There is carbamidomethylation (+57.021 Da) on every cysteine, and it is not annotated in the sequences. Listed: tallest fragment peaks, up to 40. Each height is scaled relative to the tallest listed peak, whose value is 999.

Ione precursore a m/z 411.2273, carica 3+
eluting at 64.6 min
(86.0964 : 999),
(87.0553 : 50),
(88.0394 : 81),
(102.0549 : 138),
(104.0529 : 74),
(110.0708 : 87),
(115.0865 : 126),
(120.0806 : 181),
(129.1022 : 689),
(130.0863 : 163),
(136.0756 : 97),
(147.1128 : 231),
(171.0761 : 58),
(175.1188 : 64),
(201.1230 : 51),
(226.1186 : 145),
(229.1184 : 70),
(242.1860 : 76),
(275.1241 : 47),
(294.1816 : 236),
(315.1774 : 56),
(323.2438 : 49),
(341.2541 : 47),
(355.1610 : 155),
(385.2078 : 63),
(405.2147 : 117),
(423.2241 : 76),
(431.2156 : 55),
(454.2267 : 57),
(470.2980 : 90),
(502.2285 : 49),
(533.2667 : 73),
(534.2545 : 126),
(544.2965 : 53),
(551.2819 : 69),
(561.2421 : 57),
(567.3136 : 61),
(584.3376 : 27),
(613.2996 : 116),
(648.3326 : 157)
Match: LKVENPQEFK, confident, 99%
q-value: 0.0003
Protein match: Transcription termination factor Rho (rho, P56466)
Observed mass: 1230.660 Da
Assignments:
immonium L/I	86.0964
immonium N	87.0553
immonium E	102.0549
immonium F	120.0806
y1-H2O	129.1022
y1-NH3	130.0863
y1	147.1128
int(VE-CO)	201.1230
int(PQ)	226.1186
int(VE)	229.1184
b2	242.1860
y2	294.1816
b3-H2O	323.2438
b3	341.2541
int(PQE)	355.1610
y3-H2O	405.2147
y3	423.2241
b4	470.2980
int(PQEF)	502.2285
y4-H2O	533.2667
y4-NH3	534.2545
y4	551.2819
b5-NH3	567.3136
b5	584.3376
y5	648.3326

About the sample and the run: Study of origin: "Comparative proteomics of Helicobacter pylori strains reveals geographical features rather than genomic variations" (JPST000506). Sample details: organism: Helicobacter pylori. Proteolytic enzyme: trypsin.